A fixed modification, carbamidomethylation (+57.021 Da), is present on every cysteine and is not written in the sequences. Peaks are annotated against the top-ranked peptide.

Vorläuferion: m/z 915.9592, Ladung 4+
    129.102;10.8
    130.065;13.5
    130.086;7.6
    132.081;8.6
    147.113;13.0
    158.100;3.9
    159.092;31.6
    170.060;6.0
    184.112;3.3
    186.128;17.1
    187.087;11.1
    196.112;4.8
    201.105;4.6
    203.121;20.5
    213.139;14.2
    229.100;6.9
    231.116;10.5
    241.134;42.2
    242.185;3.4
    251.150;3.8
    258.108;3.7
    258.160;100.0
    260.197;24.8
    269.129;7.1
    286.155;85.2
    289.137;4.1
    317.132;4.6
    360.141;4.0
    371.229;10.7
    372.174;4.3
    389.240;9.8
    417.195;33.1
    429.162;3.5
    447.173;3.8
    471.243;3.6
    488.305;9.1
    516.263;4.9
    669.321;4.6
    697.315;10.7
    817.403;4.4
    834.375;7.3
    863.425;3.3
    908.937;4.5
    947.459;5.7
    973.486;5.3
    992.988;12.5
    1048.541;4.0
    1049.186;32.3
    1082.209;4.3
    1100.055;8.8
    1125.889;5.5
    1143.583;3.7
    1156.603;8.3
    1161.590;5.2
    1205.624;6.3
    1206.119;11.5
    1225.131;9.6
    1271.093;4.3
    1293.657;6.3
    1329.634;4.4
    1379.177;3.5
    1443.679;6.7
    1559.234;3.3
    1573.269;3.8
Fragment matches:
m/z 147.11: y1
m/z 260.20: y2
m/z 389.24: y3
m/z 488.31: y4
m/z 992.99: y16^2+
m/z 1100.06: y18^2+
m/z 1156.60: y19^2+
m/z 1225.13: y20^2+
m/z 1293.66: y21^2+
m/z 1573.27: y26^2+
m/z 1049.19: y26^3+
m/z 1082.21: y27^3+
m/z 1125.89: y28^3+
m/z 286.16: b2
m/z 417.20: b3
m/z 516.26: b4
m/z 129.10: y1-H2O
m/z 130.09: y1-NH3
m/z 242.19: y2-H2O
m/z 371.23: y3-H2O
m/z 258.16: a2
m/z 201.11: PM-CO internal
m/z 203.12: VM-CO internal
m/z 229.10: PM internal
m/z 231.12: VM internal
m/z 251.15: LH internal
m/z 360.14: PMM internal
m/z 372.17: EEL internal
m/z 447.17: PMMS internal
m/z 697.32: PMMSLH internal
m/z 159.09: imm(W)
Interpretation: WVMVPMMSLHHLTIPYFRDEELSCTVVELK (prob. 90%)
Calculated mass: 3659.8013 Da
Explained intensity: 68%
From protein: Alpha-1-antichymotrypsin (SERPINA3, P01011)
Observed mass: 3659.808 Da

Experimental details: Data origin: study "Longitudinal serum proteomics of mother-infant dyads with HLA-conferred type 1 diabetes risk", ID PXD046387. The sample comes from Homo sapiens. Conditions of this sample: material: serum; clinical group: HLA-conferred type 1 diabetes risk. Proteins were proteolysed with trypsin. Instrument and fragmentation method: Q Exactive HF, HCD.